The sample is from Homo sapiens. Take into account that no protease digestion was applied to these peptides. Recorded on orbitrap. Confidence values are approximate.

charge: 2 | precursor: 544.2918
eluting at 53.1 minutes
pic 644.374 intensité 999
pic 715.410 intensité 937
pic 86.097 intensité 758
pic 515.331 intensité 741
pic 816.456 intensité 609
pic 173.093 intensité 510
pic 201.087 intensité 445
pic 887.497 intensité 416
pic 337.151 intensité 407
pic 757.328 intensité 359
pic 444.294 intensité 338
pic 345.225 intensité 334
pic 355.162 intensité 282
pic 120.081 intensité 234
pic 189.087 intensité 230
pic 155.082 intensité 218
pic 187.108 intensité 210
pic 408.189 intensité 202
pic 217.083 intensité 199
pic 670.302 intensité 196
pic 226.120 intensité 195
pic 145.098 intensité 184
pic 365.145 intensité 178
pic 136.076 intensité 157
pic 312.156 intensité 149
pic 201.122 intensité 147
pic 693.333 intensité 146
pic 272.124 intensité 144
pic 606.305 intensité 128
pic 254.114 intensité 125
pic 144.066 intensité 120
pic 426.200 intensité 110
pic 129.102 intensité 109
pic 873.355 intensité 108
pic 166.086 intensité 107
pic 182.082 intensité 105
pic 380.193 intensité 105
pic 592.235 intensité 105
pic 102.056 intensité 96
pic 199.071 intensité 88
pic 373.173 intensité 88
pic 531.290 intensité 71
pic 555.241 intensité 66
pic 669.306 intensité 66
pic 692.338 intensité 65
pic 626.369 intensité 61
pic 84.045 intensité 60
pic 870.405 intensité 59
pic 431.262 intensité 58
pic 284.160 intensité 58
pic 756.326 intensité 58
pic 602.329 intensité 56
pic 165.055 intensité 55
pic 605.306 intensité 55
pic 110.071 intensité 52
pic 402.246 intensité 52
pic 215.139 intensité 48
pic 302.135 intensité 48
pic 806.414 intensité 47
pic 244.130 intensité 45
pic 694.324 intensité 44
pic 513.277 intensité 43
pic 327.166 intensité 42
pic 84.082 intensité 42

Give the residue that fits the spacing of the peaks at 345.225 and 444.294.
The observed gap, 99.069, agrees with the residue mass of valine (V), 99.068.

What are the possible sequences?
EAATAEAVGRL, probability 99%

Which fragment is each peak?
imm. E-H2O at 84.05; imm. L/I at 86.10; a1 at 102.06; a2 at 173.09; b2 at 201.09; a3 at 244.13; b3-H2O at 254.11; b3 at 272.12; int TAE at 302.14; y3 at 345.23; b4-H2O at 355.16; b4 at 373.17; b5-H2O at 426.20; y4 at 444.29; y5 at 515.33; b6-H2O at 555.24; y6-H2O at 626.37; y6 at 644.37; y7 at 715.41; y8 at 816.46; y9 at 887.50

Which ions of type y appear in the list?
y3, y4, y5, y6, y7, y8 and y9.

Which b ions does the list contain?
b2, b3 and b4.

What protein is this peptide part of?
Reticulophagy regulator 2 (RETREG2, Q8NC44), residues 42 to 52.